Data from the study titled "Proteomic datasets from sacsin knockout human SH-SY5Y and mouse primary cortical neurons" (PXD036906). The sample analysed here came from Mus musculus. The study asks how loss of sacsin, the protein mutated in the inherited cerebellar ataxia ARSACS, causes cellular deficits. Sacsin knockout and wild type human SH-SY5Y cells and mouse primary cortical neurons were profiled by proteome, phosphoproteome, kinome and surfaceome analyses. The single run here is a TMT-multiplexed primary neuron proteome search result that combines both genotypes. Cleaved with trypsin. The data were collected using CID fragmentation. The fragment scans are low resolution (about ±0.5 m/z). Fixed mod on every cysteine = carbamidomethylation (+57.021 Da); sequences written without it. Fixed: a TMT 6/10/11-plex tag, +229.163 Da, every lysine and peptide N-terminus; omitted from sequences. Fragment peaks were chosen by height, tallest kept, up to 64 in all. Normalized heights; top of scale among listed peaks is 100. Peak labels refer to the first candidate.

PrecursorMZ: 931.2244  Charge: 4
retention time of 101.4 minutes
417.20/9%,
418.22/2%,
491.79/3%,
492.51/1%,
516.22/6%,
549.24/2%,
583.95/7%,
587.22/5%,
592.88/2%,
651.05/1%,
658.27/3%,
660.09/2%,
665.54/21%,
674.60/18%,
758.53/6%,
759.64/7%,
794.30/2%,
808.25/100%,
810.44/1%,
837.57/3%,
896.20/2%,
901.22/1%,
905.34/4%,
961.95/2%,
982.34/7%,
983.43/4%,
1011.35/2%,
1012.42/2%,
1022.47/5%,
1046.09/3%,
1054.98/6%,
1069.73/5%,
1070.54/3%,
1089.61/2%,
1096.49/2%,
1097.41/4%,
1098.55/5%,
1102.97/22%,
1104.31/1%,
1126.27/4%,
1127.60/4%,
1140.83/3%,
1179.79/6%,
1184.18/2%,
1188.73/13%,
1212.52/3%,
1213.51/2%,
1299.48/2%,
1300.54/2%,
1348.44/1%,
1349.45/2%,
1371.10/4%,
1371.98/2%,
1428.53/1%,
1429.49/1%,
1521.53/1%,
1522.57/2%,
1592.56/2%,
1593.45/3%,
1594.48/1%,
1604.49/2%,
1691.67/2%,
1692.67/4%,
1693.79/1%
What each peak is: 417.20: y(3), 418.22: y(3) isotope, 491.79: y(9)^2+, 516.22: y(4), 587.22: y(5), 658.27: y(6), 674.60: b(9)^2+, 808.25: y(15)^2+ or b(12)^2+, 982.34: y(9), 983.43: y(9) isotope, 1212.52: y(11), 1213.51: y(11) isotope, 1299.48: y(12), 1300.54: y(12) isotope
Putative IDs: {"IHCNITESYPAVPPIWSVESDDPNLAAVLER": 0.99}
Modified residues: only the fixed ones | Calculated monoisotopic mass: 3720.8661 Da | Bond coverage: 8 of 30 | Species: Mus musculus | Stretches of unproven order: I1-Y9, P10-E19, P23-L25, L29-R31